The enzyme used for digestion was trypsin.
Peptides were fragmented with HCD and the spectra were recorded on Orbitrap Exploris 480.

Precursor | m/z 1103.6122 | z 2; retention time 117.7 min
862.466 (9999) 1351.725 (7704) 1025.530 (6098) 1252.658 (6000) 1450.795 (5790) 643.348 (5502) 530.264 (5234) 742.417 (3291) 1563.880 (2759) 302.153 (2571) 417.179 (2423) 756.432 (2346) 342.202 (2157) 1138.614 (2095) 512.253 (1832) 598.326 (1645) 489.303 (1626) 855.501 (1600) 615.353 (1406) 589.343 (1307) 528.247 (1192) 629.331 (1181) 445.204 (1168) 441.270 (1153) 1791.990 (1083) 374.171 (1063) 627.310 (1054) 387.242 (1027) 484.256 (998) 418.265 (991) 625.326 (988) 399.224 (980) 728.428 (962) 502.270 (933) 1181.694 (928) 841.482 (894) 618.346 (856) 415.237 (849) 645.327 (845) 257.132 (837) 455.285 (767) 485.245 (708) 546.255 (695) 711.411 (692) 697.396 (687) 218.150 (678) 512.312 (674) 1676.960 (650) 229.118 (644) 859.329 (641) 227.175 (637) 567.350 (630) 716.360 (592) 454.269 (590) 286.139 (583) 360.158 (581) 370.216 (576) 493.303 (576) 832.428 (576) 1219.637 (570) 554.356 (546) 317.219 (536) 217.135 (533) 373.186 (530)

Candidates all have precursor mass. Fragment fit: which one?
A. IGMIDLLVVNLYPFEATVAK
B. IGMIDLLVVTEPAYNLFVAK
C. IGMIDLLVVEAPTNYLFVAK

A, which is IGMIDLLVVNLYPFEATVAK. The matched b and y ions number 21 for A, 14 for B and 14 for C.

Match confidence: secure
Fragment annotation: {"y2": 218.15, "int. LL": 227.18, "int. ID": 229.12, "b3": 302.15, "y3": 317.22, "int. IDL": 342.20, "int. MID": 360.16, "int. PFE": 374.17, "a4": 387.24, "b4": 415.24, "int. GMID": 417.18, "y4": 418.27, "int. DLLV": 441.27, "int. IDLL": 455.29, "y5": 489.30, "a5": 502.27, "b5-H2O": 512.25, "b5": 530.26, "int. PFEAT": 546.26, "a6": 615.35, "y6": 618.35, "b6": 643.35, "int. PFEATV": 645.33, "b7": 756.43, "b8": 855.50, "y8": 862.47, "y9": 1025.53, "y10": 1138.61, "b11": 1181.69, "y11": 1252.66, "y12": 1351.73, "y13": 1450.80, "y14": 1563.88, "y15": 1676.96, "y16": 1791.99}